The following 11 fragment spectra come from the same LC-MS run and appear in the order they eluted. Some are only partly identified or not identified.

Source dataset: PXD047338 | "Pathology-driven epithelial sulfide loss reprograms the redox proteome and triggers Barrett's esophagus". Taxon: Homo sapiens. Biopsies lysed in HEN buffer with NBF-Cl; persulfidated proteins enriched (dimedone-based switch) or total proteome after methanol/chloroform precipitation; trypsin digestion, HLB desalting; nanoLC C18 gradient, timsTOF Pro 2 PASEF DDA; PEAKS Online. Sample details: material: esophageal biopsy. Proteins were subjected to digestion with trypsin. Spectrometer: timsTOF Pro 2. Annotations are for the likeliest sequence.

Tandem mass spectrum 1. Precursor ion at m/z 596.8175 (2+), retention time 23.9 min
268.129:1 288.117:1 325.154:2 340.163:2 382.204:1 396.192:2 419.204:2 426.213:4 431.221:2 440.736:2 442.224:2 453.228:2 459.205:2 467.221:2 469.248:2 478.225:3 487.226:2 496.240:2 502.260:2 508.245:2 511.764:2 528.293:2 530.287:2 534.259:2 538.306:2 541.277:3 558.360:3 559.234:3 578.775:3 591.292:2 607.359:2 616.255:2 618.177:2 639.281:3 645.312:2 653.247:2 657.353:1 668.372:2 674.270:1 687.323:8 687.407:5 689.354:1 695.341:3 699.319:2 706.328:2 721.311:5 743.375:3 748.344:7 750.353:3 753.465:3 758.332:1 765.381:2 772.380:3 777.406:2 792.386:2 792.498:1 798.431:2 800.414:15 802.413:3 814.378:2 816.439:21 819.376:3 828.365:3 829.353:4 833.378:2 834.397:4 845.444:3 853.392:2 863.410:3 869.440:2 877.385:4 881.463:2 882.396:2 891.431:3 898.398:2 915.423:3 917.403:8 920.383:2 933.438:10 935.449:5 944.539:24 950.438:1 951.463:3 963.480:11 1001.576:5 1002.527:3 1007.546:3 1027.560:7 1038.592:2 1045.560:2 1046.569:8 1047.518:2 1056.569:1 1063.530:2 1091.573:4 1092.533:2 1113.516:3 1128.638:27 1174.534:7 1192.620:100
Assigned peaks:
- 558.360: y_5
- 687.407: y_6 +E
- 816.439: y_7 +E
- 944.539: y_8 +K
- 748.344: b_6
- 933.438: b_8 +NA
- 467.221: b_8²⁺
- 798.431: y_7-H2O
- 1027.560: y_9-H2O
- 869.440: b_8-CH4SO
- 915.423: b_8-H2O
- 1192.620: precursor
Leading candidate: M[Oxidation]TKEELNALK (0.99)

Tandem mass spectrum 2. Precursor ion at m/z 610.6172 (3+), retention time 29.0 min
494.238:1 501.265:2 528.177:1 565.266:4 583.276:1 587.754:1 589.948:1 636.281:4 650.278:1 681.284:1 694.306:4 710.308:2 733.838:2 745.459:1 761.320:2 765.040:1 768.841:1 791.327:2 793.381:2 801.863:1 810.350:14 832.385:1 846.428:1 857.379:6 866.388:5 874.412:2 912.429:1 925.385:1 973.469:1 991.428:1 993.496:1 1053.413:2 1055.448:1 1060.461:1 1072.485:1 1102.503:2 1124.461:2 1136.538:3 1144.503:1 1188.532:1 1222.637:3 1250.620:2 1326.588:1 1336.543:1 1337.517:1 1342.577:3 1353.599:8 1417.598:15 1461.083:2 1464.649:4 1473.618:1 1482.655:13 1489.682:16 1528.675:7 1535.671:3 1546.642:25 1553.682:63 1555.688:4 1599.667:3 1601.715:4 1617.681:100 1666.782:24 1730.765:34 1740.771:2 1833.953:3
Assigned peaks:
- 565.266: y_5
- 694.306: y_6 +E
- 857.379: y_7 +Y
- 1617.681: y_13
- 1730.765: y_14 +L
- 973.469: b_8
- 1136.538: b_9 +Y
- 501.265: y_5-CH4SO
- 1553.682: y_13-CH4SO
- 1599.667: y_13-H2O
- 768.841: b_13-H2O²⁺
Leading candidate: VLSEMREQYEAM[Oxidation]AEK (0.50); alternatively VLAEM[Oxidation]REQYEAM[Oxidation]AEK (0.10)

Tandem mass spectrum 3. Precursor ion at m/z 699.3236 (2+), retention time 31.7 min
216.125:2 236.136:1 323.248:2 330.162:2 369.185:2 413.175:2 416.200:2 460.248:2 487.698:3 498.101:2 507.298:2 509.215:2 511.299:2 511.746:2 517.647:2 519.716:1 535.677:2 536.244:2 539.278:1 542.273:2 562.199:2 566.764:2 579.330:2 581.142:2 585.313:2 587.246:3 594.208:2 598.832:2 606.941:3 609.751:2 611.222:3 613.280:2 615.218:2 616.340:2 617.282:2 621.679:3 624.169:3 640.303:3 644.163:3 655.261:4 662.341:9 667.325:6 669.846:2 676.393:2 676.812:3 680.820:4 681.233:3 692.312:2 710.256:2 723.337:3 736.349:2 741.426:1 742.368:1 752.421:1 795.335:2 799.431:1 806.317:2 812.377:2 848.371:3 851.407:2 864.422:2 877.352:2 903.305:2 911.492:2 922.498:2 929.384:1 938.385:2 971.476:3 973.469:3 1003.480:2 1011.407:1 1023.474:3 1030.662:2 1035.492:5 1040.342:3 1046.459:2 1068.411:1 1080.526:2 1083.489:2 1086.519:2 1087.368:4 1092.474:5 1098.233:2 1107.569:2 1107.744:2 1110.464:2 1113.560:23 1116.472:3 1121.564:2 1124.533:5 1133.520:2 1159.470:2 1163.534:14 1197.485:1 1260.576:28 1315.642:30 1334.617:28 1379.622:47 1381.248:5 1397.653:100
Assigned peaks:
- 1035.492: y_9
- 1163.534: y_10 +Q
- 1260.576: y_11 +P
- 795.335: b_7
- 1110.464: b_10 +AED
- 799.431: y_7-CH4SO
- 971.476: y_9-CH4SO
- 848.371: b_8-H2O
- 1046.459: b_10-CH4SO
- 667.325: precursor-CH4SO²⁺
- 1397.653: precursor
Leading candidate: HPQGDM[Oxidation]IAEDIR (0.90)

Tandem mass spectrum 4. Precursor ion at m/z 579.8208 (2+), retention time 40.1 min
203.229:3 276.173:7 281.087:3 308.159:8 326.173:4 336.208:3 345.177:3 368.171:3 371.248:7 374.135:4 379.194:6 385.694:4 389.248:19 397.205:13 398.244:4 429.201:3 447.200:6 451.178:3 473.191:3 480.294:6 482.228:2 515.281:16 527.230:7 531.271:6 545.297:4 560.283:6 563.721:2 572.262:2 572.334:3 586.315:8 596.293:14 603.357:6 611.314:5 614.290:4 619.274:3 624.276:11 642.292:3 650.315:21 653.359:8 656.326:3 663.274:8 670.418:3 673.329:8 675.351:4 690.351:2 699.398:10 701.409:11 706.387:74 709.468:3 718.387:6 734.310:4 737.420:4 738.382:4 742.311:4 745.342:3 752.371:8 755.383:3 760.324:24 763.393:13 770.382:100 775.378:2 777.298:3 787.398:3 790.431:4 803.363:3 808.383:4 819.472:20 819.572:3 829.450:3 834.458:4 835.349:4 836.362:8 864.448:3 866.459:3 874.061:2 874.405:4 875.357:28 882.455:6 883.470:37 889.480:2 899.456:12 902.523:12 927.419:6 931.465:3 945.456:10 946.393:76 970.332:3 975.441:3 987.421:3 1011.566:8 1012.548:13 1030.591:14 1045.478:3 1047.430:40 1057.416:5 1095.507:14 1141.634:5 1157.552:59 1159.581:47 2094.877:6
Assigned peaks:
- 673.329: y_5
- 770.382: y_6 +P
- 385.694: y_6²⁺
- 883.470: y_7 +I
- 1011.566: y_8 +K
- 276.173: b_2 +FK
- 389.248: b_3 +I
- 899.456: b_7
- 1012.548: b_8 +L
- 480.294: y_4-CH4SO
- 706.387: y_6-CH4SO
- 752.371: y_6-H2O
- 819.472: y_7-CH4SO
- 866.459: y_7-NH3
- 371.248: b_3-H2O
- 374.135: PEM[Oxidation] internal
- 527.230: EM[Oxidation]HL internal
- 624.276: PEM[Oxidation]HL internal
Leading candidate: FKIPEM[Oxidation]HLK (0.99)

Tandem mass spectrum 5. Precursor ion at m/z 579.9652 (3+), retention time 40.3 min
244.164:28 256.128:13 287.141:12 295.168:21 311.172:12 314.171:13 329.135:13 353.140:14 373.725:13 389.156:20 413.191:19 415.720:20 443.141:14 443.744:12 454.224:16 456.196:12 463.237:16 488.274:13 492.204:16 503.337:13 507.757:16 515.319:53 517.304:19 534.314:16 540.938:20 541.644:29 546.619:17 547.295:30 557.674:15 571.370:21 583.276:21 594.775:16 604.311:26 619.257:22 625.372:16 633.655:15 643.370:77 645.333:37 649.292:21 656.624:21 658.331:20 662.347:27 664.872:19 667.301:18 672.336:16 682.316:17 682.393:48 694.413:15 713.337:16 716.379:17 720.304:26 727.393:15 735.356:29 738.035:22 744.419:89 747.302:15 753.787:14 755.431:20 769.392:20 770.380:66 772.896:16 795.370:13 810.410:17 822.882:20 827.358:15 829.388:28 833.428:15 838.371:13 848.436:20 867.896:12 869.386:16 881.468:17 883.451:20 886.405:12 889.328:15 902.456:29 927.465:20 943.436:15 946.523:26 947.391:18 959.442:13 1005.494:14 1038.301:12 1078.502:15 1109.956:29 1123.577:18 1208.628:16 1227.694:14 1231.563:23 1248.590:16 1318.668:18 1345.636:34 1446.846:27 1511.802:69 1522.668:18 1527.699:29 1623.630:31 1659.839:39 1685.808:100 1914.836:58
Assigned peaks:
- 244.164: y_2 +PK
- 515.319: y_5 +SAL
- 643.370: y_6 +Q
- 744.419: y_7 +T
- 1005.494: y_9 +NM[Oxidation]
- 1318.668: y_12 +LEA
- 662.347: b_5
- 625.372: y_6-H2O
- 727.393: y_7-NH3
- 594.775: y_11-NH3²⁺
- 682.316: b_12-H2O²⁺
Leading candidate: QKYLEANM[Oxidation]TQSALPK (0.99)

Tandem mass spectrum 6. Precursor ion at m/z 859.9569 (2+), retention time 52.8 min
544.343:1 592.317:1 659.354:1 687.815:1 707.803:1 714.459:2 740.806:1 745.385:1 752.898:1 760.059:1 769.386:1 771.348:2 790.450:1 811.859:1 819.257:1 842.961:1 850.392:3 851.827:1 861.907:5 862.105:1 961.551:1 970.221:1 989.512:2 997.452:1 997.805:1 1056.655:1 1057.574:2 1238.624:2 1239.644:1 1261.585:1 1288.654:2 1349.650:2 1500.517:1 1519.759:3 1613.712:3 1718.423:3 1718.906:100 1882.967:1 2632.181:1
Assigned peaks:
- 544.343: y_5
- 714.459: y_7 +AV
- 1519.759: y_16
- 771.348: b_9
- 1288.654: b_14
- 1718.906: precursor
Leading candidate: AKGPGGTSDAYAVIQVGK (0.90)

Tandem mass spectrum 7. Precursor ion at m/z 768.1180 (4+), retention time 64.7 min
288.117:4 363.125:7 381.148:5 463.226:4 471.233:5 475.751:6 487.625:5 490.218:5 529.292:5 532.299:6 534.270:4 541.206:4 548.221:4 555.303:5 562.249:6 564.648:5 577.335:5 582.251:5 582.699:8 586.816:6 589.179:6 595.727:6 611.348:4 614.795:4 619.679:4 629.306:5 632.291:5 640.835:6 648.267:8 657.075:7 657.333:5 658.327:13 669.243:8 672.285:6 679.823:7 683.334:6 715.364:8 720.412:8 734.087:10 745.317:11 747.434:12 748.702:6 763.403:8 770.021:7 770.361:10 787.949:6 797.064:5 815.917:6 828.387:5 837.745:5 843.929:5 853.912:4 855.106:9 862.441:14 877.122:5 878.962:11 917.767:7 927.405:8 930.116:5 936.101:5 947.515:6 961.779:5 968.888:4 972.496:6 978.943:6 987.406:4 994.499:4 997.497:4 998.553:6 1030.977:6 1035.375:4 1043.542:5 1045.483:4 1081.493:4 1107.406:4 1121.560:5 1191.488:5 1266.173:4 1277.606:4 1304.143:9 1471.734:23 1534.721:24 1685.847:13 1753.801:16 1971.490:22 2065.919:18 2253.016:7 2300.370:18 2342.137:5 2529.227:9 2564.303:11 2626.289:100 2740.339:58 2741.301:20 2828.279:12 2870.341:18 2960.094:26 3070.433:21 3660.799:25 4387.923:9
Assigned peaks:
- 1471.734: y_12
- 1685.847: y_14 +TL
- 878.962: y_15²⁺ +A
- 2529.227: y_22
- 2626.289: y_23 +P
- 2740.339: y_24 +N
- 471.233: y_8-NH3²⁺
- 648.267: b_12-H2O²⁺
Leading candidate: EAENPEGEEKEAATLEVERPLPM[Oxidation]EVEK (0.60)

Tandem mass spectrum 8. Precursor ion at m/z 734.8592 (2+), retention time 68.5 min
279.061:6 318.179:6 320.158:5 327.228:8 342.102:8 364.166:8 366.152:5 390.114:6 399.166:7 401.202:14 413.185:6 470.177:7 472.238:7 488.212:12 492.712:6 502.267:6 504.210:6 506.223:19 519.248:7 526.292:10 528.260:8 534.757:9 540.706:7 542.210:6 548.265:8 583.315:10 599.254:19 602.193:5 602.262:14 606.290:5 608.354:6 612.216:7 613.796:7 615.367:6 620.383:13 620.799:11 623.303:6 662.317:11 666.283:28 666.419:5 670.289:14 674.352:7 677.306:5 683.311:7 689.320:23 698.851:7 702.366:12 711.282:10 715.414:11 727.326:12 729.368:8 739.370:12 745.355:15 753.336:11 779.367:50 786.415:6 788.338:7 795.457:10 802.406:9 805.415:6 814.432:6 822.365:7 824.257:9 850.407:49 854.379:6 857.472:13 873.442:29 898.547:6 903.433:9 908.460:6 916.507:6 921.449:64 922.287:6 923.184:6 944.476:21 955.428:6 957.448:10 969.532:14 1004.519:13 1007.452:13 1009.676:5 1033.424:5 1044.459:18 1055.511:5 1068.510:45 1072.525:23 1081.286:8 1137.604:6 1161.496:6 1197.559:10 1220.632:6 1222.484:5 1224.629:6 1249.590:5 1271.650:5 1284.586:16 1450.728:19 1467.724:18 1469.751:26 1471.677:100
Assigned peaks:
- 519.248: y_4
- 666.283: y_5 +M[Oxidation]
- 779.367: y_6 +L
- 850.407: y_7 +A
- 921.449: y_8 +A
- 1068.510: y_9 +F
- 534.757: y_9²⁺
- 1197.559: y_10 +E
- 1284.586: y_11 +S
- 401.202: b_4
- 548.265: b_5 +F
- 903.433: y_8-H2O
- 1004.519: y_9-CH4SO
Leading candidate: ALSEFAALM[Oxidation]NTER (0.99)

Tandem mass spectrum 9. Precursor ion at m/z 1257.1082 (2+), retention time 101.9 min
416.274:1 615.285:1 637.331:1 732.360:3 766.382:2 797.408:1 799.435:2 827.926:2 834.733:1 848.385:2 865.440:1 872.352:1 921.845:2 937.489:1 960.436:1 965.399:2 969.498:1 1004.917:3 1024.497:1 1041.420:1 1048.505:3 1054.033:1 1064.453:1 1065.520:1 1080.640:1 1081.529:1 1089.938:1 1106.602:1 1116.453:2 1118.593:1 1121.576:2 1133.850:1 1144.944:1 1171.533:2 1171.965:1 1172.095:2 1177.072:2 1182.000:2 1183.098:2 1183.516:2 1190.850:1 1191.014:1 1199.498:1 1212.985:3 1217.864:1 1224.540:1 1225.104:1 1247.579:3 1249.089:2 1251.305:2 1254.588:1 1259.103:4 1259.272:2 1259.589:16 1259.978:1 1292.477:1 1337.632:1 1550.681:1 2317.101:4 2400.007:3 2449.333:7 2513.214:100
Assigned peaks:
- 732.360: y_7
- 637.331: b_5
- 766.382: b_6 +E
- 865.440: b_7 +V
- 1081.529: b_9 +TD
Leading candidate: DVFFKEVTDM[Oxidation]NLNVINEGGIDK (0.60)

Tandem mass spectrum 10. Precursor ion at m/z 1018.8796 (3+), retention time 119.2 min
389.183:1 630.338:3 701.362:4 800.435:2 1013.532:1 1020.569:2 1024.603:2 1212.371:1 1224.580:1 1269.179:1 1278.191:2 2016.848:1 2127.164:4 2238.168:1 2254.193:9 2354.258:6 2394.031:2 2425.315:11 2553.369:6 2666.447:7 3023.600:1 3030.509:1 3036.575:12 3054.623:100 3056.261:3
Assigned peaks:
- 1013.532: y_18²⁺
- 2127.164: y_19 +T
- 2354.258: y_21 +VQ
- 2425.315: y_22 +A
- 2553.369: y_23 +Q
- 2666.447: y_24 +L
- 389.183: b_3 +M[Oxidation]QI
- 630.338: b_5 +LQ
- 701.362: b_6 +A
- 800.435: b_7 +V
- 2238.168: y_20-NH3
- 3054.623: precursor
Leading candidate: M[Oxidation]QILQAVQTNELAFDNAKPVISPLELR (0.90)

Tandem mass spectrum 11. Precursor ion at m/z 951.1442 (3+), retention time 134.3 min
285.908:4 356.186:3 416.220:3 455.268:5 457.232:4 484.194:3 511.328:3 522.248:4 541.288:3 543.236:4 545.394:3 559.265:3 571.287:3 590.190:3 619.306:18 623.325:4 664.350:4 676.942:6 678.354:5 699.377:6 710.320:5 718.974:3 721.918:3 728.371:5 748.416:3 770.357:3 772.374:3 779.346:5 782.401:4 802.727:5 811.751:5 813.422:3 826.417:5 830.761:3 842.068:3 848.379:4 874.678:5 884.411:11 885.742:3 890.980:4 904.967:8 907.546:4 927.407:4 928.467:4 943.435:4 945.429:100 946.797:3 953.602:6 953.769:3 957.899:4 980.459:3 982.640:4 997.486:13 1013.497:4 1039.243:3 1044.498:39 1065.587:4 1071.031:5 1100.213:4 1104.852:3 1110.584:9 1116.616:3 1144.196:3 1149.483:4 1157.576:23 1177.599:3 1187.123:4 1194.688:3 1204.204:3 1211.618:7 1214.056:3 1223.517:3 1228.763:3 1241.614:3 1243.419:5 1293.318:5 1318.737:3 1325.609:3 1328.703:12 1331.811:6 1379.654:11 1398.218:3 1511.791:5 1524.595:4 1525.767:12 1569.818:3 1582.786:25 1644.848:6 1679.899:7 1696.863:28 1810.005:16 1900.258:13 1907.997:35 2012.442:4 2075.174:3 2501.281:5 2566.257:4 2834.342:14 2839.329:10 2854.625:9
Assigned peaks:
- 356.186: b_3 +NIQ
- 455.268: b_4 +V
- 770.357: b_7 +DEA
- 884.411: b_8 +N
- 997.486: b_9 +L
- 1110.584: b_10 +L
- 1211.618: b_11 +T
- 1525.767: b_13 +WQ
- 1582.786: b_14 +G
- 1907.997: b_17 +LIV
- 927.407: y_8-NH3
- 980.459: b_9-NH3
Leading candidate: NIQVDEANLLTWQGLIVPDNPPYNK (0.90)